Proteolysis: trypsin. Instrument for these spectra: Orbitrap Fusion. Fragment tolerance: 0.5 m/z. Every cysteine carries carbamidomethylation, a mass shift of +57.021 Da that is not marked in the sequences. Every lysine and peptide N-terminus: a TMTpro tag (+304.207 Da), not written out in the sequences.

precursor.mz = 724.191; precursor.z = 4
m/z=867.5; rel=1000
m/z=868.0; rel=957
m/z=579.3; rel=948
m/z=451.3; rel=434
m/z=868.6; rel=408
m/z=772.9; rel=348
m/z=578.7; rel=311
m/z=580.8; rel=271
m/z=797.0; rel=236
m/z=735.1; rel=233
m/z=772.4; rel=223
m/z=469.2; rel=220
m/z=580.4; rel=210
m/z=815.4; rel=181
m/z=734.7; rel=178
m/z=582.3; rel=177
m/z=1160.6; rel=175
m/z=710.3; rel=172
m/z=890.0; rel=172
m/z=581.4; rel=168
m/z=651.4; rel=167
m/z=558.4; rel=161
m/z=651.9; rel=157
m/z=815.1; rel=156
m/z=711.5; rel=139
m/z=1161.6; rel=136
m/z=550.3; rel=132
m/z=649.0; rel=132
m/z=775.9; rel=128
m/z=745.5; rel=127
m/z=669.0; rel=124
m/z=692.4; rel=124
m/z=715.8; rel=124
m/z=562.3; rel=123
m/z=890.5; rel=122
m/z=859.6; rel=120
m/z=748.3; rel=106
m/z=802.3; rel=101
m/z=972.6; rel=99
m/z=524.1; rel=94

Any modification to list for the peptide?
Modifications to report: none.

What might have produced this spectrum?
LITINQQWKPIEELQK
ID confidence: almost certain, 99%

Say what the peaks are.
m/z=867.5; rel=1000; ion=b9++
m/z=868.0; rel=957; ion=?
m/z=579.3; rel=948; ion=y2
m/z=451.3; rel=434; ion=y1
m/z=868.6; rel=408; ion=?
m/z=772.9; rel=348; ion=?
m/z=578.7; rel=311; ion=?
m/z=580.8; rel=271; ion=y7++
m/z=797.0; rel=236; ion=y8++
m/z=735.1; rel=233; ion=?
m/z=772.4; rel=223; ion=?
m/z=469.2; rel=220; ion=?
m/z=580.4; rel=210; ion=y2 iso1
m/z=815.4; rel=181; ion=?
m/z=734.7; rel=178; ion=?
m/z=582.3; rel=177; ion=?
m/z=1160.6; rel=175; ion=y7
m/z=710.3; rel=172; ion=?
m/z=890.0; rel=172; ion=y9++
m/z=581.4; rel=168; ion=?
m/z=651.4; rel=167; ion=b8++
m/z=558.4; rel=161; ion=?
m/z=651.9; rel=157; ion=?
m/z=815.1; rel=156; ion=?
m/z=711.5; rel=139; ion=?
m/z=1161.6; rel=136; ion=y7 iso1
m/z=550.3; rel=132; ion=?
m/z=649.0; rel=132; ion=?
m/z=775.9; rel=128; ion=?
m/z=745.5; rel=127; ion=b4
m/z=669.0; rel=124; ion=?
m/z=692.4; rel=124; ion=y3
m/z=715.8; rel=124; ion=?
m/z=562.3; rel=123; ion=y2-NH3
m/z=890.5; rel=122; ion=?
m/z=859.6; rel=120; ion=b5
m/z=748.3; rel=106; ion=?
m/z=802.3; rel=101; ion=?
m/z=972.6; rel=99; ion=b11++
m/z=524.1; rel=94; ion=?

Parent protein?
Chromosome 15 open reading frame 48 (A0A1D5RBT1), residues 62 to 77 (shared; other genes: 1).

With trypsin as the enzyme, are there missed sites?
None present.

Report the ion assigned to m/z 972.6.
m/z 972.6 = b11++; the first 11 residues (LITINQQWKPI), charge 2+.